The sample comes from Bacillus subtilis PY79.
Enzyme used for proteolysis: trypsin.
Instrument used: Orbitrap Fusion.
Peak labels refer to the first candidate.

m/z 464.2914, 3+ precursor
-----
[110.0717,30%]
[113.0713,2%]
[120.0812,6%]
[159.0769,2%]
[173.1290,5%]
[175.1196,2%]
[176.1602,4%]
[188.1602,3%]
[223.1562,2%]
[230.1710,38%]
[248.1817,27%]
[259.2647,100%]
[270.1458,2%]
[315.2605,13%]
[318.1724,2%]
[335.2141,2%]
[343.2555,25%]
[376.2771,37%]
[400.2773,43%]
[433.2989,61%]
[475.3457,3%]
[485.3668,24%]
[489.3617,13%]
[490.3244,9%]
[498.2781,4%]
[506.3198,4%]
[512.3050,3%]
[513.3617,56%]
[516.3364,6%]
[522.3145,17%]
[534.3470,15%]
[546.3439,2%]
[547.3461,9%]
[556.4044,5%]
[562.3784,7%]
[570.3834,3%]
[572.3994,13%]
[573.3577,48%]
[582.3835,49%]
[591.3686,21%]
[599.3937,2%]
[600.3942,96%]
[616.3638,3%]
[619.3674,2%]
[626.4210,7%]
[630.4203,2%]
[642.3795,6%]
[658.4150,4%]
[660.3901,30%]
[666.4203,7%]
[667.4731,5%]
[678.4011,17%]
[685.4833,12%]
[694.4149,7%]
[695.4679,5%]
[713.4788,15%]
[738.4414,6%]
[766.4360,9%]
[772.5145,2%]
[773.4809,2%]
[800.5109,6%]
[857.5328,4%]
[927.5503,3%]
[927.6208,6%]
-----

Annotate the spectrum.
376.2771: y1 +K[+229.1629] | 433.2989: y2 +G | 534.3470: y3 +T | 591.3686: y4 +G | 678.4011: y5 +S | 343.2555: b1 +[+229.1629]-L | 400.2773: b2 +G | 513.3617: b3 +I | 600.3942: b4 +S | 713.4788: b5 +L | 800.5109: b6 +S | 857.5328: b7 +G | 516.3364: y3-H2O | 573.3577: y4-H2O | 660.3901: y5-H2O | 773.4809: y6-H2O | 582.3835: b4-H2O | 695.4679: b5-H2O | 315.2605: a1 | 485.3668: a3 | 572.3994: a4 | 685.4833: a5 | 772.5145: a6 | 159.0769: int(GT) | 230.1710: intact tag

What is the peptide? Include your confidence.
[+229.1629]-LGISLSGTGK[+229.1629]
Match probability: 90%

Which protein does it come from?
Small ribosomal subunit protein uS4 (rpsD, P21466), residues 15 to 24.

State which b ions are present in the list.
b1, b2, b3, b4, b5, b6 and b7.